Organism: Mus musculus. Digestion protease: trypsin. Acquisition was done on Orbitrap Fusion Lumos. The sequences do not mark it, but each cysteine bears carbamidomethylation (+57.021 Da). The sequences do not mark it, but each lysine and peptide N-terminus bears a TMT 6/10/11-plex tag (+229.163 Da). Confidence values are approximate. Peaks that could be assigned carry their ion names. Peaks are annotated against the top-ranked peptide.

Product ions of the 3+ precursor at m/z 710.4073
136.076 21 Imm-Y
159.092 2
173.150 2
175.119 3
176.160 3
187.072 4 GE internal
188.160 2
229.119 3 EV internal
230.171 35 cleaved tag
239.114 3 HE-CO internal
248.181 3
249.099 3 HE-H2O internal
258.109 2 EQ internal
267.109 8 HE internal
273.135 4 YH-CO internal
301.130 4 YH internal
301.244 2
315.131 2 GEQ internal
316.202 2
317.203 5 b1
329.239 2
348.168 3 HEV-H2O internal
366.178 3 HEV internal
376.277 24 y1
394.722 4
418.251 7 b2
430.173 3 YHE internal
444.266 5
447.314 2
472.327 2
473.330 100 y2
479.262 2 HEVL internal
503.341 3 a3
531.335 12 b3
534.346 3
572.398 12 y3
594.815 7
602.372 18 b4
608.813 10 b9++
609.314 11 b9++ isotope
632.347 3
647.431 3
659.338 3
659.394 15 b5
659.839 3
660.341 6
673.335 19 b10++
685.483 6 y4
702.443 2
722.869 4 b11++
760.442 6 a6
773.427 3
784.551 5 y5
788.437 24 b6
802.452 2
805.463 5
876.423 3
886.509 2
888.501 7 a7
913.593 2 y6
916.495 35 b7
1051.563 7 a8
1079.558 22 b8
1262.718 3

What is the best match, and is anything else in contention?
STLAGEQYHEVLVPK
Estimated confidence: 0.99

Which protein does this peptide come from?
Tenascin-R (Tnr, Q8BYI9), residues 629 to 643.

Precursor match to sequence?
m/z calculated: 710.4051. Resulting error: +3.1 ppm.